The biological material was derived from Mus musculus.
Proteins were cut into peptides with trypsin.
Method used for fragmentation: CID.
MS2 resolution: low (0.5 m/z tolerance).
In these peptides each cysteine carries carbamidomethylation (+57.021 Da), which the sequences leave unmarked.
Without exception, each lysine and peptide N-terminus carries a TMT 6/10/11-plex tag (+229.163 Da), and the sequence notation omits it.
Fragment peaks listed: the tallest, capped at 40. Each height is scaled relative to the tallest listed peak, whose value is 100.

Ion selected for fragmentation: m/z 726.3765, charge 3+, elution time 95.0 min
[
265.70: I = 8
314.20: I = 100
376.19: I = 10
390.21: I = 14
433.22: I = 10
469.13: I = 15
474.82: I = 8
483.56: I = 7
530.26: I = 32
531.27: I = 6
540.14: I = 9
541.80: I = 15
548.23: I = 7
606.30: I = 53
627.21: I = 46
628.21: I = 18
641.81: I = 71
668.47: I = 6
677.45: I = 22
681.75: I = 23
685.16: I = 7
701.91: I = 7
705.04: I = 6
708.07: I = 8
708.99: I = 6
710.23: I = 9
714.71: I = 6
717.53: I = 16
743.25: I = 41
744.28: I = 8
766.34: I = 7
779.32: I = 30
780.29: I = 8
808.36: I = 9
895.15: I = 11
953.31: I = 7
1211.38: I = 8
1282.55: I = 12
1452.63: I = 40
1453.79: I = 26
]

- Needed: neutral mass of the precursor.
  First m/z − 1.00728, then × 3: 2176.108 Da.

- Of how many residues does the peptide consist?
  16 residues in total.

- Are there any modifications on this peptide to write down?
  Yes, this peptide carries phosphorylation on T12.

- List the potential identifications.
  {"TDSPLPLEEAST[Phospho]PPGK": "90%", "TDSPLPLEEAS[Phospho]TPPGK": "5%"}

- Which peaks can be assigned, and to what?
  y4++ 314.20; b10++ 641.81; b9++ 606.30; y4 627.21; b5 743.25; b12-H3PO4 1452.63; y3 530.26; b12-H3PO4 13C 1453.79; y4 13C 628.21; y11++ 717.53; b8++ 541.80; b10 1282.55; y2 433.22; y1 376.19; y5-H3PO4 710.23; y5 808.36; b5 13C 744.28; y3++ 265.70; y8++ 548.23; b7 953.31; b11++ 685.16; y7++ 483.56; y3 13C 531.27

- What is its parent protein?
  Transmembrane protein 115 (Tmem115, Q9WUH1), residues 318 to 333.

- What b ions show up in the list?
  b5, b7, b8, b9, b10 and b11.